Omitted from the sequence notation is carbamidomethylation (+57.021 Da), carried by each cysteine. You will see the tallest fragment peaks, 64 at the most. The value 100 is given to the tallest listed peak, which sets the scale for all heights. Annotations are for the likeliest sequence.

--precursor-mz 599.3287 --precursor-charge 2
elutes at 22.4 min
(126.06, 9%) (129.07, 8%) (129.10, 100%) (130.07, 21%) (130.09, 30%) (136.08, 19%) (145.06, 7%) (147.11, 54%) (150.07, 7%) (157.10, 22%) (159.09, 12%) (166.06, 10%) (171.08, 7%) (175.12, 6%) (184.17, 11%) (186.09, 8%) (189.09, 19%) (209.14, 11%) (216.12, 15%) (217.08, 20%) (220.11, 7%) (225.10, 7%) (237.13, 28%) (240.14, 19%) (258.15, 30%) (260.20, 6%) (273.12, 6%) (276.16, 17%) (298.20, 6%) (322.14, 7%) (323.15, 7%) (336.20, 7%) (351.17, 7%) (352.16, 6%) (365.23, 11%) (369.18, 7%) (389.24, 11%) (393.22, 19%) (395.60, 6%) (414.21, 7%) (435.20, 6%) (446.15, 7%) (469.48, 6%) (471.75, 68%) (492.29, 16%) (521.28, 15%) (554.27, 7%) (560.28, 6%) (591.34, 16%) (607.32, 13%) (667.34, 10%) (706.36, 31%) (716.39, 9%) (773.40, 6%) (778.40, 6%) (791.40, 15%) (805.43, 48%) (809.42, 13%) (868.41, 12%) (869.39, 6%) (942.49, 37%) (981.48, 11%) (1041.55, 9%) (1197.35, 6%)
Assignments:
- a2, 129.10
- y1-NH3, 130.09
- y1, 147.11
- b2, 157.10
- DT-CO internal, 189.09
- VH-CO internal, 209.14
- DT internal, 217.08
- VH internal, 237.13
- y2-H2O, 258.15
- y2, 276.16
- VVH internal, 336.20
- HVD internal, 352.16
- a4, 365.23
- y3, 389.24
- b4, 393.22
- y8++, 471.75
- b5, 492.29
- y9++, 521.28
- y5, 591.34
- b6, 607.32
- y6, 706.36
- b8-H2O, 791.40
- y7, 805.43
- b8, 809.42
- y8, 942.49
- y9, 1041.55
Shortlist:
1. GVVHVDTTLEK [99%]
Modifications: none
Monoisotopic mass: 1196.6401 Da
Intensity explained: 67%
Cleavages seen: 8 of 10
Residues whose order the peaks leave open: G1-V2

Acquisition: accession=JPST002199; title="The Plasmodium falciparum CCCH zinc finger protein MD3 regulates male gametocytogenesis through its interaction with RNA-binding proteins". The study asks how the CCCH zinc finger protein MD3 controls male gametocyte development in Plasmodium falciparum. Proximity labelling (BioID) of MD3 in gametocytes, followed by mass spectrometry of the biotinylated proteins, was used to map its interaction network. Sample details: organism: Plasmodium falciparum. The proteins had been digested by trypsin. Fragmentation mode: HCD.